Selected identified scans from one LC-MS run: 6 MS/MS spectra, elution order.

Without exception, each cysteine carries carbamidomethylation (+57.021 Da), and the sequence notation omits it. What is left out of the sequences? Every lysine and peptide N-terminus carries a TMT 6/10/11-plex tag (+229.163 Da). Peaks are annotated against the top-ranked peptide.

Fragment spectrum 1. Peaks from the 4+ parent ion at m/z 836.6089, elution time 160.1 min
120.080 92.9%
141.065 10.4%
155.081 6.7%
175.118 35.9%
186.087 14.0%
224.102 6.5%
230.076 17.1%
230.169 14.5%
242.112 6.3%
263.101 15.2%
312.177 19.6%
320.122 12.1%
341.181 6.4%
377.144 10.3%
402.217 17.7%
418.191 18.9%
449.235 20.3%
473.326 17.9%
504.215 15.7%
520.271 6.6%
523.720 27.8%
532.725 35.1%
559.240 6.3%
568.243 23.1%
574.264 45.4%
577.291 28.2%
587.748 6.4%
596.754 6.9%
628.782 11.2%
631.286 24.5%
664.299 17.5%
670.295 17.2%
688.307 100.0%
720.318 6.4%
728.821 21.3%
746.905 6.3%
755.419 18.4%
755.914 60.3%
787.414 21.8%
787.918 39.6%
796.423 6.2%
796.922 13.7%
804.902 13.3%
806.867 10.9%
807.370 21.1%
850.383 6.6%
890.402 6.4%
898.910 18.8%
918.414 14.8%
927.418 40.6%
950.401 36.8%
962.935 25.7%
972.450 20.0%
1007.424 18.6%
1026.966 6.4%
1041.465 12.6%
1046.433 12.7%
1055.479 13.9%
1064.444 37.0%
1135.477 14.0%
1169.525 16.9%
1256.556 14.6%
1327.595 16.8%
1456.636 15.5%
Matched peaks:
175.12	y1+ +R
312.18	y2+ +H
449.24	y3+ +H
520.27	y4+ +A
577.29	y5+ +G
972.45	y10+
402.22	b2+ +GD
574.26	b4+ +GD
631.29	b5+ +G
688.31	b6+ +G
950.40	b8+ +FD
1007.42	b9+ +G
1064.44	b10+ +G
1135.48	b11+ +A
1041.47	y11-H3PO4+
1169.53	y13-H3PO4+
1256.56	y14-H3PO4+
628.78	y14-H3PO4++
1327.60	y15-H3PO4+
664.30	y15-H3PO4++
1456.64	y16-H3PO4+
728.82	y16-H3PO4++
806.87	y18-H3PO4++
850.38	y19-H3PO4++
898.91	y20-H3PO4++
927.42	y21-H3PO4++
962.94	y22-H3PO4++
1026.97	y24-H3PO4++
1055.48	y25-H3PO4++
670.30	b6-H2O+
1046.43	b10-H2O+
155.08	internal GP
186.09	internal GGA
224.10	internal GPS-H2O
230.08	internal GDG
242.11	internal GPS
263.10	internal FD
320.12	internal GFD
341.18	internal PSGV
377.14	internal DGGF
120.08	immonium F
230.17	intact tag
807.37	y18-H3PO4++ M+1
Hits:
1) GDGDGGFDGGAGGAAGPSGVEASGAS(ph)GSGGHGAHHR isolated at M+1	0.90
2) GDGDGGFDGGAGGAAGPSGVEASGASGS(ph)GGHGAHHR isolated at M+1	0.05
The peaks do not settle the modification site.
Protein's organism: Chlamydomonas reinhardtii
Neutral mass: 3342.406 Da (M+1 peak)

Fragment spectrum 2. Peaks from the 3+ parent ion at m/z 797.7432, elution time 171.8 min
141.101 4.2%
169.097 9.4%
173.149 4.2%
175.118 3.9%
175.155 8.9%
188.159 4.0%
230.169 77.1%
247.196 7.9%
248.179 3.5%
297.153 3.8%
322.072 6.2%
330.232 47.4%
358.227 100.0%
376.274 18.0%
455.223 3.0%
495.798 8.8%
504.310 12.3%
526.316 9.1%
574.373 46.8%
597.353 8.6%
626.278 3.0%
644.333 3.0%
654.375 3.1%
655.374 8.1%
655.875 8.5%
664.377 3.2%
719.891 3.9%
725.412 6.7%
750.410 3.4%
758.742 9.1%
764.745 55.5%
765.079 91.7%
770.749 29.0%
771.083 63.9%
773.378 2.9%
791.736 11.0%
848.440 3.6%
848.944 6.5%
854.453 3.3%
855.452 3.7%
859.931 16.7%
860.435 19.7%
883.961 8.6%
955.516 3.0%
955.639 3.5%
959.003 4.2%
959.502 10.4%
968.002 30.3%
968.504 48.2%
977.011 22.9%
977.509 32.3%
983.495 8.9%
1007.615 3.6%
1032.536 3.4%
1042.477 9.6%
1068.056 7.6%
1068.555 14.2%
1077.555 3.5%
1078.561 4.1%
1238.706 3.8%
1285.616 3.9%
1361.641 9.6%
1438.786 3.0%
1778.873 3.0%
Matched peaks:
376.27	y1+ +K
574.37	y3+ +PT
358.23	b1+ +Q
526.32	b3+ +PA
597.35	b4+ +A
654.38	b5+ +G
725.41	b6+ +A
854.45	b7+ +E
983.50	b8+ +E
1285.62	b12+
1007.62	y7-H3PO4+
504.31	y7-H3PO4++
1238.71	y10-H3PO4+
655.37	y11-H3PO4++
1438.79	y12-H3PO4+
719.89	y12-H3PO4++
848.44	y15-H3PO4++
883.96	y16-H3PO4++
968.00	y18-H3PO4++
859.93	b16-H3PO4++
330.23	a1+
764.75	precursor-H3PO4+++
791.74	precursor-NH3+++
141.10	internal PA-CO
169.10	internal PA
297.15	internal PAAG
230.17	intact tag
655.88	y11-H3PO4++ M+1
765.08	precursor-H3PO4+++ M+1
848.94	y15-H3PO4++ M+1
855.45	b7+ M+1
860.44	b16-H3PO4++ M+1
968.50	y18-H3PO4++ M+1
Hits:
1) QPAAGAEEAGSSPPRT(ph)PTK isolated at M+1	0.99
Protein's organism: Chlamydomonas reinhardtii
Neutral mass: 2390.208 Da (M+1 peak)

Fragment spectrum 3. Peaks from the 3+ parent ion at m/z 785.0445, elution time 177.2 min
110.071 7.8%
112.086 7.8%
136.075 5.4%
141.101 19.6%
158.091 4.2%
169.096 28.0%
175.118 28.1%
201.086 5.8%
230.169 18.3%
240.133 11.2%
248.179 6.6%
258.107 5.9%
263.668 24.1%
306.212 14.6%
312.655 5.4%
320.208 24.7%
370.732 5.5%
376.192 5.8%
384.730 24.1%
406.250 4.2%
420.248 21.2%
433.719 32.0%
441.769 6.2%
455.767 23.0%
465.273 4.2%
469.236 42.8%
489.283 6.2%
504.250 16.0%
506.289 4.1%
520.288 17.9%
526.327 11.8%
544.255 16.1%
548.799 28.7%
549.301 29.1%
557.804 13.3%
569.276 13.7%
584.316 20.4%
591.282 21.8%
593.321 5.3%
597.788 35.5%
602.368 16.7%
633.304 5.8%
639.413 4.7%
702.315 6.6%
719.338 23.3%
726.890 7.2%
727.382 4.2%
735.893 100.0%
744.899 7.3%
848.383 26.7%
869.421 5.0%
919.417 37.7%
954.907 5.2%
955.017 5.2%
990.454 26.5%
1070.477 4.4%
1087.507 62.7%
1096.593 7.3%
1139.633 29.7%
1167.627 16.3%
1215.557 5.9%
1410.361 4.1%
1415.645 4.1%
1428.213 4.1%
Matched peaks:
175.12	y1+ +R
376.19	y3+ +SN
504.25	y5+ +GA
591.28	y6+ +S
719.34	y7+ +Q
848.38	y8+ +E
919.42	y9+ +A
990.45	y10+ +A
1087.51	y11+ +P
544.26	y11++
1215.56	y13+ +GA
1415.65	y15+ +AE
312.66	b3++ +RAS(ph)
433.72	b5++ +LE
469.24	b6++ +A
569.28	b8++ +AE
597.79	b9++ +G
633.30	b10++ +A
158.09	y1-NH3+
702.32	y7-NH3+
1070.48	y11-NH3+
526.33	b3-H3PO4+
263.67	b3-H3PO4++
639.41	b4-H3PO4+
320.21	b4-H3PO4++
384.73	b5-H3PO4++
420.25	b6-H3PO4++
455.77	b7-H3PO4++
520.29	b8-H3PO4++
1096.59	b9-H3PO4+
548.80	b9-H3PO4++
1167.63	b10-H3PO4+
584.32	b10-H3PO4++
141.10	internal AP-CO
169.10	internal AP
201.09	internal EA
240.13	internal APA
258.11	internal EQ
112.09	immonium R-NH3
230.17	intact tag
549.30	b9-H3PO4++ M+1
Hits:
1) RAS(ph)LEAAEGAPAAEQSGASNR isolated at M+1	0.99
Protein's organism: Chlamydomonas reinhardtii
Neutral mass: 2352.112 Da (M+1 peak)

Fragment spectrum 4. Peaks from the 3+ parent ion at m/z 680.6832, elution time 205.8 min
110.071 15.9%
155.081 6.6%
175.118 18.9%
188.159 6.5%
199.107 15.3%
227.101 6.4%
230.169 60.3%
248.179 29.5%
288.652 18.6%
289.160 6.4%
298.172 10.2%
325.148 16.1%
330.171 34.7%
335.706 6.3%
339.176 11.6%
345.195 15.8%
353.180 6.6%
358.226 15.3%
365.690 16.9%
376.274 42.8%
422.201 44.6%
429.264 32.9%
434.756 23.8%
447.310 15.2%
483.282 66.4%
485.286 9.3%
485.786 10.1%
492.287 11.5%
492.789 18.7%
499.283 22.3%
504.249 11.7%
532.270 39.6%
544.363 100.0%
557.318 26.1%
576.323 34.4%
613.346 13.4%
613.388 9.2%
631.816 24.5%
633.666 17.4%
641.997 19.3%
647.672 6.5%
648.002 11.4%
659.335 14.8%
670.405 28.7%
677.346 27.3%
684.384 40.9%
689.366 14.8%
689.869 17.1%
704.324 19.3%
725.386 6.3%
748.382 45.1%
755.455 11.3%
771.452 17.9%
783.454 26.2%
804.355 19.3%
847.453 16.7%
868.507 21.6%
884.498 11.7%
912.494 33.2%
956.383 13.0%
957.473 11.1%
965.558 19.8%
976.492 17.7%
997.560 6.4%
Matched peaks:
376.27	y1+ +K
447.31	y2+ +A
544.36	y3+ +P
532.27	y8++
358.23	b2+ +GA
429.26	b3+ +A
677.35	b5+ +M(ox)T
748.38	b6+ +A
847.45	b7+ +V
976.49	b8+ +E
613.39	y4-H3PO4+
670.41	y5-H3PO4+
335.71	y5-H3PO4++
771.45	y6-H3PO4+
868.51	y7-H3PO4+
434.76	y7-H3PO4++
965.56	y8-H3PO4+
483.28	y8-H3PO4++
613.35	b5-CH4SO+
659.34	b5-H2O+
684.38	b6-CH4SO+
783.45	b7-CH4SO+
912.49	b8-CH4SO+
199.11	internal PT
227.10	internal EP
353.18	internal PPTG
230.17	intact tag
Hits:
1) GAAM(ox)TAVEPPTGS(ph)PAK isolated at M+1	0.99
Protein's organism: Chlamydomonas reinhardtii
Neutral mass: 2039.028 Da (M+1 peak)

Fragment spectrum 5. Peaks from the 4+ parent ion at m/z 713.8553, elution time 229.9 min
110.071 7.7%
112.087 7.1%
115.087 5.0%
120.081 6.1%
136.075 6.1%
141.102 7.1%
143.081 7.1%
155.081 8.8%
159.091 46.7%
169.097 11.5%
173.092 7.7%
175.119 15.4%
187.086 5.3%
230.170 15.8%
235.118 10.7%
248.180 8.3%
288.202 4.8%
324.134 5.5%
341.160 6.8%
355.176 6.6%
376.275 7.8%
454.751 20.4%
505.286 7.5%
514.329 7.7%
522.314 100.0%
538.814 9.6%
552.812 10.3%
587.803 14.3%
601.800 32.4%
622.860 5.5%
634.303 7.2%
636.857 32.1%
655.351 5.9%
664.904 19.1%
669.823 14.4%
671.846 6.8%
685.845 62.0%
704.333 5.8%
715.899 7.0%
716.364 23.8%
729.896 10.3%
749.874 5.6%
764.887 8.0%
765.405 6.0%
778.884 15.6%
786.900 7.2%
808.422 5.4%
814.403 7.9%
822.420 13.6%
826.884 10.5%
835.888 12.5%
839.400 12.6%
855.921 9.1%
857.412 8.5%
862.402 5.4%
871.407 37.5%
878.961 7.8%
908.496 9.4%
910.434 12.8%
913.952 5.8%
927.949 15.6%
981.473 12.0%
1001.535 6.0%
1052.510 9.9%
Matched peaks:
175.12	y1+ +R
288.20	y2+ +L
522.31	y4+ +PH
839.40	y7+ +SDD
910.43	y8+ +A
981.47	y9+ +A
1052.51	y10+ +A
514.33	b2+ +QR
601.80	b8++
685.85	b10++ +PA
778.88	b11++ +W
814.40	b12++ +A
505.29	y4-NH3+
908.50	b6-H3PO4+
454.75	b6-H3PO4++
552.81	b8-H3PO4++
636.86	b10-H3PO4++
729.90	b11-H3PO4++
855.92	b13-H2O++
1001.54	b18-H3PO4++
115.09	internal AA-CO
141.10	internal PA-CO
143.08	internal AA
155.08	internal AT-H2O
169.10	internal PA
173.09	internal AT
235.12	internal PH
355.18	internal PAW
110.07	immonium H
112.09	immonium R-NH3
159.09	immonium W
230.17	intact tag
Hits:
1) QRPPMS(ph)PVPAWATAAAASDDPHLR isolated at M+1	0.99
Protein's organism: Chlamydomonas reinhardtii
Neutral mass: 2851.392 Da (M+1 peak)

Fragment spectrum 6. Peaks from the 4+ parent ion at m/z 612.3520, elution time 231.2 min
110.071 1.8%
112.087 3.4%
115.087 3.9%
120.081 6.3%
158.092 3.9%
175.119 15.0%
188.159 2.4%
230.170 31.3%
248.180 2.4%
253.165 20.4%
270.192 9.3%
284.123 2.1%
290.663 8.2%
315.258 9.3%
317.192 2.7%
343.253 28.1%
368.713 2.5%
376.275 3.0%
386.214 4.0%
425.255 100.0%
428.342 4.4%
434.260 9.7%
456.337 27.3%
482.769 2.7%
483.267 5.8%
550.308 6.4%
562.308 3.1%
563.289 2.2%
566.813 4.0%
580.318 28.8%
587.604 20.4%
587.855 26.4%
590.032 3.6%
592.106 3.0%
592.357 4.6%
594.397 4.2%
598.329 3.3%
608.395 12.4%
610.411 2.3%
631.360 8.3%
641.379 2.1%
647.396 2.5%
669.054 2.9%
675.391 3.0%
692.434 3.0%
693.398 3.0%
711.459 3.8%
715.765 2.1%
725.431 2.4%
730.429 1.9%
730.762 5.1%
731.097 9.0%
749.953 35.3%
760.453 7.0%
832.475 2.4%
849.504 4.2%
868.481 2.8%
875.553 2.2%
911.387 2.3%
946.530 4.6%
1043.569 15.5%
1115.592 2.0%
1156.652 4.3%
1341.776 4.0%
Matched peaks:
175.12	y1+ +R
317.19	y3+ +AA
343.25	b1+ +L
456.34	b2+ +L
610.41	b4+ +PG
711.46	b5+ +T
608.40	b7++ +FK
692.43	b9++ +PA
749.95	b10++ +D
590.03	b12+++ +LR
158.09	y1-NH3+
386.21	y4-H3PO4+
483.27	y5-H3PO4+
580.32	y6-H3PO4+
290.66	y6-H3PO4++
368.71	y7-H3PO4++
849.50	y8-H3PO4+
425.26	y8-H3PO4++
482.77	y9-H3PO4++
566.81	y11-H3PO4++
946.53	y16-H3PO4++
315.26	a1+
428.34	a2+
587.60	precursor-H3PO4++++
270.19	internal LR
284.12	internal PAD
641.38	internal KPAD
760.45	internal PGTFK
112.09	immonium R-NH3
120.08	immonium F
230.17	intact tag
587.86	precursor-H3PO4++++ M+1
Hits:
1) LLPGTFKPADLRPPS(ph)AAR isolated at M+1	0.99
Protein's organism: Chlamydomonas reinhardtii
Neutral mass: 2445.379 Da (M+1 peak)

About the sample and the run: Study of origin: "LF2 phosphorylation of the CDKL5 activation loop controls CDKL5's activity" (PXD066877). organism=Chlamydomonas reinhardtii. Conditions of this sample: method: TMT 6-plex, Q Exactive Plus. The digesting enzyme was trypsin. Ion dissociation was performed by HCD.